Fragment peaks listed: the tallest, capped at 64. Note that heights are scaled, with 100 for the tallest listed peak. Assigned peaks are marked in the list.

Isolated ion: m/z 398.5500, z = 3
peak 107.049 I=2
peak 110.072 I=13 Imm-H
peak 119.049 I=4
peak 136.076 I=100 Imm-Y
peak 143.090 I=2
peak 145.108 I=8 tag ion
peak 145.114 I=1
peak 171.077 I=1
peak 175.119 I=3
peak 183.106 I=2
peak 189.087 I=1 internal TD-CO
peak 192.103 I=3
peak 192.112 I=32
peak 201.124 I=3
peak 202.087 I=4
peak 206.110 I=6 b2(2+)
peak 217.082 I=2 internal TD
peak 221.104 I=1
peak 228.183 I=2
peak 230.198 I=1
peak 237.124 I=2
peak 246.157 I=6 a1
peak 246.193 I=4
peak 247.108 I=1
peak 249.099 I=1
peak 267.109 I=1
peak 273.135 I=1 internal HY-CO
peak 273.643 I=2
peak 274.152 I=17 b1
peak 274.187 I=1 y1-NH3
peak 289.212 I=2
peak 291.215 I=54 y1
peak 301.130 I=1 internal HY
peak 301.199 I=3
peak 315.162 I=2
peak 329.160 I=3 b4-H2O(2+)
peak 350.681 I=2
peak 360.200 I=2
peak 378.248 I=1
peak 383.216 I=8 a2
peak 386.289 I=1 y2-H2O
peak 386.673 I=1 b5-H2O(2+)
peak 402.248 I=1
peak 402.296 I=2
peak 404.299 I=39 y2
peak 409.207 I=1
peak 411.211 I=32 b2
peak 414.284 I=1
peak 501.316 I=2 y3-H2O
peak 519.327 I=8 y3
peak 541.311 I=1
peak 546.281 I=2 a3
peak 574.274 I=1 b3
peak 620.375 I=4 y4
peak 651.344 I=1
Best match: (+144.10)-EHYTDLK(+144.10), probability 0.99
PTMs: an iTRAQ 4-plex tag on the N-terminus and an iTRAQ 4-plex tag on K7
Share of listed intensity explained: 77%
Cleavages seen: 6 of 6
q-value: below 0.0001
Observed mass: 1192.628 Da
Order taken from the database: none

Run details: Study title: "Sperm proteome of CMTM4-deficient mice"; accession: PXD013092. Organism(s): Mus musculus. The sample: material: sperm; itraq mix: Cmtm4 knockout and wild type. Peptides were produced with trypsin as the protease. Acquired on Q Exactive.